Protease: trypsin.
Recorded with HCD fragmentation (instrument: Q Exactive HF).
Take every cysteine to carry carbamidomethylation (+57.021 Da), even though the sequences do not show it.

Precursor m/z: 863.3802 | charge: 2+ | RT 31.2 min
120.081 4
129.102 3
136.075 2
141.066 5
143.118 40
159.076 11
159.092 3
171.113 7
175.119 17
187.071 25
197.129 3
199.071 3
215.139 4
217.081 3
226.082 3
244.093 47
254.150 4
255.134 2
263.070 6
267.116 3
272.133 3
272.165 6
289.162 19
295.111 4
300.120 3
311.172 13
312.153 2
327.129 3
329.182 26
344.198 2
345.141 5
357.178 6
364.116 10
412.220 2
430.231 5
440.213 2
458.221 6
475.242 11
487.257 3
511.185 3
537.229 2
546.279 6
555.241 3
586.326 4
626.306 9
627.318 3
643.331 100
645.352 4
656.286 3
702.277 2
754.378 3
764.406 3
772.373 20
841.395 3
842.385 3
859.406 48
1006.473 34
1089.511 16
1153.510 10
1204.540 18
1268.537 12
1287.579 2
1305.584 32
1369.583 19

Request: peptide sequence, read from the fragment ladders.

Precursor record: m/z 863.3802 | charge 2+ | neutral mass 1724.746 Da.

y ions, from the C-terminus, starting at water plus a proton (19.018):
y1 175.119: +156.101 = R
y2 289.162: +114.043 = N
y3 475.242: +186.080 = W
y4 546.279: +71.037 = A
y5 643.331: +97.052 = P
y6 772.373: +129.042 = E
y7 859.406: +87.033 = S
y8 1006.473: +147.067 = F
y9 1153.510: +147.037 = M(+15.99)
y10 1268.537: +115.027 = D
y11 1369.583: +101.046 = T
Gap from the last y ion to MH+: 356.17 = an unassigned stretch

b ladder from the N-terminus, baseline proton = 1.007:
b(n) 187.071: +186.064 = a gap that fits W, or A + D, or E + G (order open)
b(n) 244.093: +57.022 = G
b(n) 357.178: +113.085 = L/I
b(n) 458.221: +101.043 = T

So far the sequence reads [186.064 Da]GLTDM(+15.99)FSEPAWNR, with masses in place of the unread parts. Mass does not tell L from I, so L stands for either.

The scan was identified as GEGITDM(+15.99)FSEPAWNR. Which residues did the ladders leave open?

186.064: GE, 186.064 by calculation
Calculated mass 1724.746 Da; observed 1724.746 Da.

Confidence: confident, 99%
Annotated peaks: 175.119 = y1 | 289.162 = y2 | 475.242 = y3 | 546.279 = y4 | 643.331 = y5 | 772.373 = y6 | 859.406 = y7 | 1006.473 = y8 | 1153.510 = y9 | 1268.537 = y10 | 1369.583 = y11 | 187.071 = b2 | 244.093 = b3 | 357.178 = b4 | 458.221 = b5 | 272.133 = y2-NH3 | 626.306 = y5-NH3 | 841.395 = y7-H2O | 842.385 = y7-NH3 | 1089.511 = y9-CH4SO | 1204.540 = y10-CH4SO | 1305.584 = y11-CH4SO | 226.082 = b3-H2O | 440.213 = b5-H2O | 555.241 = b6-H2O | 656.286 = b7-CH4SO | 702.277 = b7-H2O | 159.076 = a2 | 329.182 = a4 | 430.231 = a5 | 143.118 = int GI-CO | 171.113 = int GI | 197.129 = int IT-H2O | 199.071 = int TD-H2O | 215.139 = int IT | 217.081 = int TD | 263.070 = int DM(+15.99) | 267.116 = int M(+15.99)F-CO | 295.111 = int M(+15.99)F | 364.116 = int TDM(+15.99) | 511.185 = int TDM(+15.99)F | 120.081 = immonium F | 159.092 = immonium W